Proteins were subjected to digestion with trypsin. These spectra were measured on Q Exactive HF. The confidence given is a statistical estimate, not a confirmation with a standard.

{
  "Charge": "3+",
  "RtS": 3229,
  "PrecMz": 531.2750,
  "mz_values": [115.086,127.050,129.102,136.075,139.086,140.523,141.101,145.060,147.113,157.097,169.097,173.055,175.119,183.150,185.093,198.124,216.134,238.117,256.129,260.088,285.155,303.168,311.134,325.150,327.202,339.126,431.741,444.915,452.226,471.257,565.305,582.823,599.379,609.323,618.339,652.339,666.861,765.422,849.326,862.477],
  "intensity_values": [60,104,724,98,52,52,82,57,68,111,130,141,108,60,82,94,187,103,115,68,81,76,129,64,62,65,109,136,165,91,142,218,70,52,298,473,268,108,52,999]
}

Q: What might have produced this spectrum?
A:
1. GDSPASSKPISINYR	firm

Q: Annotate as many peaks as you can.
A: 862.48 = y7, 652.34 = y5, 618.34 = y11^2, 666.86 = y12^2, 582.82 = y10^2, 216.13 = internal SK, 452.23 = y3, 565.31 = y4, 173.06 = b2, 444.92 = y12^3, 169.10 = internal PA, 256.13 = internal SPA, 157.10 = internal SP-CO, 431.74 = y7^2, 175.12 = y1, 765.42 = y6, 238.12 = internal SPA-H2O, 136.08 = immonium Y, 198.12 = internal SK-H2O, 471.26 = internal PASSK, 185.09 = internal SP, 141.10 = internal PA-CO, 285.16 = internal SSK-H2O, 303.17 = internal SSK, 260.09 = b3, 339.13 = b4-H2O, 145.06 = a2, 609.32 = y11-H2O^2